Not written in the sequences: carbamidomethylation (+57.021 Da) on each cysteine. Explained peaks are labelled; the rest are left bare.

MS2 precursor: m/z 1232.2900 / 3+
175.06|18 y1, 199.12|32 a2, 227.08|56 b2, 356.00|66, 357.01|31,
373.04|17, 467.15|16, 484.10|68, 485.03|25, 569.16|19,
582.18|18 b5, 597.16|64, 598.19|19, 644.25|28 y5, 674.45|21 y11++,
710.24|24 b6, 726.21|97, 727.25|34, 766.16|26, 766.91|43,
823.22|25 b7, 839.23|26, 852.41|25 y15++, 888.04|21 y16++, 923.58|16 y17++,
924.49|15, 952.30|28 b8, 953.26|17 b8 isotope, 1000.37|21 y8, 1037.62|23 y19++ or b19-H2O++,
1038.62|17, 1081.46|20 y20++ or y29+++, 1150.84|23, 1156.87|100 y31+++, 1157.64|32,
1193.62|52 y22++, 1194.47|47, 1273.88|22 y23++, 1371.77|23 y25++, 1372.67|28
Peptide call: LLPEEQLEPVCPQSPMAATAPSPHIQLDLENIR with an M+1 precursor (90%)
Modified residues: only the fixed ones | Calculated mass: 3692.8542 Da | Bonds covered: 14 of 32 | From protein: Anastral spindle 2, isoform A (ana2, Q9XZ31) | Location: 382-414 | Measured neutral mass: 3693.848 Da (M+1 peak) | Order not fixed by the main ion series: P3-E5, P9-V10, P12-M16, T19-S22, P23-I25, Q26-D28, L29-I32

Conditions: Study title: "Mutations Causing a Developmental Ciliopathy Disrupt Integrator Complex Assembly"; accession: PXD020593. Species in the dataset: Drosophila melanogaster and Homo sapiens. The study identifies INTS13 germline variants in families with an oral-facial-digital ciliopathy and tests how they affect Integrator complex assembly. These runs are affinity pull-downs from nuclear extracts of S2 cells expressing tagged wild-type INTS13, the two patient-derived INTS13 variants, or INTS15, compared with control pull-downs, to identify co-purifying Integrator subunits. Sample conditions: strain: S2. Proteolysis was carried out with trypsin. The instrument in this experiment was Orbitrap Fusion. Low-resolution MS/MS; allow 0.5 m/z on fragment masses.